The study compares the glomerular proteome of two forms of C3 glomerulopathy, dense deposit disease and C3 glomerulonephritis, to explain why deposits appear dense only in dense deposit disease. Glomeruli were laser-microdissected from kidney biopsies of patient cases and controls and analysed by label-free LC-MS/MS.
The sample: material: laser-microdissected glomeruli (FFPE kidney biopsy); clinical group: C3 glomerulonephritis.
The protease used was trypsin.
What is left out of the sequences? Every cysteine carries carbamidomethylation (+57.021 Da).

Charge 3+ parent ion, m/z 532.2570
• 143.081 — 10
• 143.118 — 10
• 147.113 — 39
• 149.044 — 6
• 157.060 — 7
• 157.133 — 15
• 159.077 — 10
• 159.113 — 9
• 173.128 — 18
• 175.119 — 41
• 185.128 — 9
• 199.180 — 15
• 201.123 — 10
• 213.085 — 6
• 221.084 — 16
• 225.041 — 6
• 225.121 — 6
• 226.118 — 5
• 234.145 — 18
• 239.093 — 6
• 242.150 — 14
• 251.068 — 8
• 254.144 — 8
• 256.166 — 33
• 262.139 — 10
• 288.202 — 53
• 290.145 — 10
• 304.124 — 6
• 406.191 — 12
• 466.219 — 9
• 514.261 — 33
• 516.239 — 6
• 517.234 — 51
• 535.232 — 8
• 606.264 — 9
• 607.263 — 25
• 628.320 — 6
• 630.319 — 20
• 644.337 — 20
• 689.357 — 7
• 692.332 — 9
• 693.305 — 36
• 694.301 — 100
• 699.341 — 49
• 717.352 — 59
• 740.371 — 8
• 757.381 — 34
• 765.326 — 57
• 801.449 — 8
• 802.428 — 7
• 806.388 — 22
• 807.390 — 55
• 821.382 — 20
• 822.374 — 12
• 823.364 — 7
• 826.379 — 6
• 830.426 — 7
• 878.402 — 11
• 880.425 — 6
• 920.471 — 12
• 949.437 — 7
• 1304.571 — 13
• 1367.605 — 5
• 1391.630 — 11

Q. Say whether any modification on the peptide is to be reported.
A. No.

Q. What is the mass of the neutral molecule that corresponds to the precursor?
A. (m/z − 1.00728) × 3 = 1593.749 Da.

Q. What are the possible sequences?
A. RASSDLSIASSEEDK (almost certain)

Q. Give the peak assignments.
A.
- y6, 694.301
- b7, 717.352
- y7, 765.326
- b5, 517.234
- b7-H2O, 699.341
- y1, 147.113
- y5, 607.263
- b6, 630.319
- y8, 878.402
- y2, 262.139
- a7, 689.357
- b8, 830.426
- y13, 1367.605
Apparently also in the isolation window: AAIISAEGDSK, 2+, precursor 531.28. Ions: b2 143.081, y2 234.145, b3 256.166, y4 406.191, y5 535.232, y7 693.305, y8 806.388